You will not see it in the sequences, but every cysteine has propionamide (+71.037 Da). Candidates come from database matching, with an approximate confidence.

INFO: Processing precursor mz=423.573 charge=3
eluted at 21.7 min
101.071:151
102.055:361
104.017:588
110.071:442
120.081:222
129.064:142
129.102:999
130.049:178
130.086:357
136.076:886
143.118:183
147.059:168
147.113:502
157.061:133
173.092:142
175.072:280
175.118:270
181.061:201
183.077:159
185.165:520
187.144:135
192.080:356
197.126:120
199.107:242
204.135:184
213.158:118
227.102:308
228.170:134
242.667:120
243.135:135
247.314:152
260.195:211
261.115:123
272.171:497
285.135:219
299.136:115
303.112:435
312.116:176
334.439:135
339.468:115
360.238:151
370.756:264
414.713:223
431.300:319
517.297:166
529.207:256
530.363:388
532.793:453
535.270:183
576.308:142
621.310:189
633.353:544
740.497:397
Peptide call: CQPEPLVVKGK (prob. 99%)
Share of listed intensity explained: 33%
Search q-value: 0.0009
From protein: Methanethiol oxidase (SELENBP1, Q2KJ32)
Residues: 371-381
Taxon: Bos taurus
Residues whose order the peaks leave open: C1-Q2, P3-E4, P5-L6, V8-K9
Marked peaks: 129.102 y1-H2O | 147.113 y1 | 303.112 b2 | 740.497 y7 | 530.363 y5 | 102.055 E immonium | 130.086 y1-NH3 | 431.300 y4 | 370.756 y7 2+ | 529.207 b4 | 204.135 y2 | 147.059 a1 | 101.071 Q immonium

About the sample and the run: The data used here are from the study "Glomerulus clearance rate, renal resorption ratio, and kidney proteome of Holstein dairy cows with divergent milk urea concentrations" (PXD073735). The origin of the sample is Bos taurus. The sample: strain: German Holstein; material: kidney cortex and medulla; medium: total mixed ration, 15% crude protein. The digesting enzyme was trypsin. Instrument for these spectra: Q Exactive HF.